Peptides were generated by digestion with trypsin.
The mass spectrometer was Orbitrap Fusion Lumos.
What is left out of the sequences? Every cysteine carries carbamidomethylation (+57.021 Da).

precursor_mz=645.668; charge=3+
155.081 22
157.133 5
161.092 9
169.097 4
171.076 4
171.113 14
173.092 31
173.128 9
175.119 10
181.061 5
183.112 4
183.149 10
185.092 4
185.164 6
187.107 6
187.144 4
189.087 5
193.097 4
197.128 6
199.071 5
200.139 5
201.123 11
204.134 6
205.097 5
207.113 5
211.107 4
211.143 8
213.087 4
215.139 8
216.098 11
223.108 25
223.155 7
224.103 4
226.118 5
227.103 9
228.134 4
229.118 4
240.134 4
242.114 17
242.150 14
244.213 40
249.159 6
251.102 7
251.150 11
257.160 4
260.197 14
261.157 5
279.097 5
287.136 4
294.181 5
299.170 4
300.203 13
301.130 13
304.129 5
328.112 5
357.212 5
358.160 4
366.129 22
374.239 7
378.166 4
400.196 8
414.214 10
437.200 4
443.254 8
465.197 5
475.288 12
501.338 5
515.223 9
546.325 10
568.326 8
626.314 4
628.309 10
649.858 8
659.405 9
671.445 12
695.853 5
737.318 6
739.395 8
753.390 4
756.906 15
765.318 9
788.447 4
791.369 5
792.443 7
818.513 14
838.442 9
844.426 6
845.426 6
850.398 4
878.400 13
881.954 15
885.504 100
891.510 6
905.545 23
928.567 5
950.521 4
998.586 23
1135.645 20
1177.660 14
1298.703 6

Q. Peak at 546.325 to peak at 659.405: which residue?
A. It works out to 113.080, which fits leucine or isoleucine (L/I) (residue mass 113.084).

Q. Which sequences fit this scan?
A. ATSYDVYHLPEIATNIK, almost certain, 99%

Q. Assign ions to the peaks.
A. {"y2+": 260.197, "y3+": 374.239, "y4+": 475.288, "y5+": 546.325, "y6+": 659.405, "y7+": 788.447, "y8+": 885.504, "y8++": 443.254, "y9+": 998.586, "y10+": 1135.645, "y10++": 568.326, "y11+": 1298.703, "y11++": 649.858, "y13++": 756.906, "y14++": 838.442, "y15++": 881.954, "b2+": 173.092, "y3-NH3+": 357.212, "b2-H2O+": 155.081, "b3-H2O+": 242.114, "internal ATN": 287.136, "internal SYD": 366.129, "internal YDV": 378.166, "internal VYH": 400.196, "internal YHL": 414.214, "internal SYDV": 465.197, "internal DVYH": 515.223, "internal PEIATN": 626.314}

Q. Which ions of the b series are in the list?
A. b2.

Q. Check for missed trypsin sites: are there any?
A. None.

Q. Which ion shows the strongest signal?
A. That peak, m/z 885.504, is y8+: the last 8 residues (PEIATNIK), charge 1+.

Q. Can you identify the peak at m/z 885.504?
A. m/z 885.504 is identified as y8+, representing the last 8 residues (PEIATNIK), charge 1+.